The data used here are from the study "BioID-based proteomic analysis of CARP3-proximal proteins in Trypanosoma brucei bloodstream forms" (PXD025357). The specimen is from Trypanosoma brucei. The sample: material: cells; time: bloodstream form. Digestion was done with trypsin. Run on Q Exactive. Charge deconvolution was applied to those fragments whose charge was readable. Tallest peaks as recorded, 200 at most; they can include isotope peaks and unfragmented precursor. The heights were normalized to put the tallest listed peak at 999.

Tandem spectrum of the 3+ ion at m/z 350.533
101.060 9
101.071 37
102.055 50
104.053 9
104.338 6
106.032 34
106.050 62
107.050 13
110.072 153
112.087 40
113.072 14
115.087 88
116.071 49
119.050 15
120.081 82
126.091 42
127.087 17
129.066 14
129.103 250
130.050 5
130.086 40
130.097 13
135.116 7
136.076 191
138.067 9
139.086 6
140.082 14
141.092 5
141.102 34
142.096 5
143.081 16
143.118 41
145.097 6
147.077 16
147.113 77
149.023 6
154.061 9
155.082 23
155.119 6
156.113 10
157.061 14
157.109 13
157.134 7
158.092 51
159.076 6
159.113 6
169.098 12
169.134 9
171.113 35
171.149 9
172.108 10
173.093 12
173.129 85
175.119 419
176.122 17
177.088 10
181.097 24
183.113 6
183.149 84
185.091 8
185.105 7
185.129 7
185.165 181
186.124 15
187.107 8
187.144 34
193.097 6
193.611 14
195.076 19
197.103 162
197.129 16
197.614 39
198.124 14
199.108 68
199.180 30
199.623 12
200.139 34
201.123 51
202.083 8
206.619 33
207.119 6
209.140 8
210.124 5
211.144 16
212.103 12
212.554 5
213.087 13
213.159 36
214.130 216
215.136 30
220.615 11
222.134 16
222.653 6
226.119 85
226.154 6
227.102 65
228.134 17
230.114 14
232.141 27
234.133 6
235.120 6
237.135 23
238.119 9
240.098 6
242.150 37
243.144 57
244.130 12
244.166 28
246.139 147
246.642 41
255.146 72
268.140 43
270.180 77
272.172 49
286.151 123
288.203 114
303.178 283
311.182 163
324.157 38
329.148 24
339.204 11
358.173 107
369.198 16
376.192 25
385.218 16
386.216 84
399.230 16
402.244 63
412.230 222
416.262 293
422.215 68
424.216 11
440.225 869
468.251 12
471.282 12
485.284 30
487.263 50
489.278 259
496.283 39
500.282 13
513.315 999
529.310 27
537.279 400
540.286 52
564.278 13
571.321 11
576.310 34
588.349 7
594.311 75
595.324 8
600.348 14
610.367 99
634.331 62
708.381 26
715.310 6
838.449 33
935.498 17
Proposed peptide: GRPEPPIQR (0.99)
Modified residues: none
Share of listed intensity explained: 54%
Protein match: Uncharacterized protein (Tb09.160.0720, Q38FW7)
Organism: Trypanosoma brucei
Neutral mass: 1048.577 Da
What each peak is:
- 101.071: immonium Q
- 102.055: immonium E
- 112.087: immonium R-NH3
- 157.109: y1-H2O
- 158.092: y1-NH3
- 175.119: y1
- 176.122: y1 13C
- 183.149: PI-CO internal
- 197.103: b2-NH3
- 199.108: PE-CO internal
- 211.144: PI internal
- 212.103: b4-NH3++
- 214.130: b2
- 215.136: b2 13C
- 220.615: b4++
- 227.102: PE internal
- 242.150: IQ internal
- 286.151: y2-NH3
- 303.178: y2
- 311.182: b3
- 324.157: PEP internal
- 339.204: PIQ internal
- 412.230: a4
- 416.262: y3
- 422.215: b4-H2O
- 440.225: b4
- 496.283: y4-NH3
- 513.315: y4
- 537.279: b5
- 610.367: y5
- 634.331: b6